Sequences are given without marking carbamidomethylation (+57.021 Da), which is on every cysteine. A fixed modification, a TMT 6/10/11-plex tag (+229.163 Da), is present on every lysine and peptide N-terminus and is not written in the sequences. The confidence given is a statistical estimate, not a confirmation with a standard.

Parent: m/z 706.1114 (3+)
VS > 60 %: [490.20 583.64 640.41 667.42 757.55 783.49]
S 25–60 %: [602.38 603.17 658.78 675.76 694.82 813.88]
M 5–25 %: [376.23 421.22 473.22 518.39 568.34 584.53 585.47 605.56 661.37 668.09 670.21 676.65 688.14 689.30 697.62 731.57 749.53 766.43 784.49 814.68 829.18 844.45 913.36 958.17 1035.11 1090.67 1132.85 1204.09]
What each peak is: 376.23 is y1 +K; 490.20 is y2 +N; 766.43 is y4 +YL; 913.36 is y5 +F; 667.42 is y9²⁺; 783.49 is b5; 1090.67 is b8 +PPL; 602.38 is b9²⁺ +L; 675.76 is b10²⁺ +F; 757.55 is b11²⁺ +Y; 813.88 is b12²⁺ +L; 473.22 is y2-NH3; 829.18 is y12-H2O²⁺; 784.49 is b5 isotope
Candidate peptides: {"VIELVPPLLFYLNK": "99%"}
Elemental formula: C99[13C]8H172N18[15N]2O23
Monoisotopic mass: 2115.3113 Da
Mass error: +0.5 ppm
Matched intensity: 53%
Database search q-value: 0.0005
Source protein: Uncharacterized protein (PAPYR_1825, A0ABQ8URD0)
Location: 400-413
Taxon: Paratrimastix pyriformis
Order not shown by the fragments: V1-V5, P6-L8

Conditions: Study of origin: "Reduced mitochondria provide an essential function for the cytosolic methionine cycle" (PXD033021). The material is from Paratrimastix pyriformis. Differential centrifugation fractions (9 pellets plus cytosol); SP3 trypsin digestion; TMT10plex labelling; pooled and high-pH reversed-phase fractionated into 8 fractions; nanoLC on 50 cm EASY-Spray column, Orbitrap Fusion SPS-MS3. Experimental condition: material: cells; tmt channels: differential centrifugation subcellular fractions (LOPIT). Digested with trypsin. The instrument in this experiment was Orbitrap Fusion; ions were fragmented by CID. Fragments were measured at unit resolution, so match them within 0.5 m/z.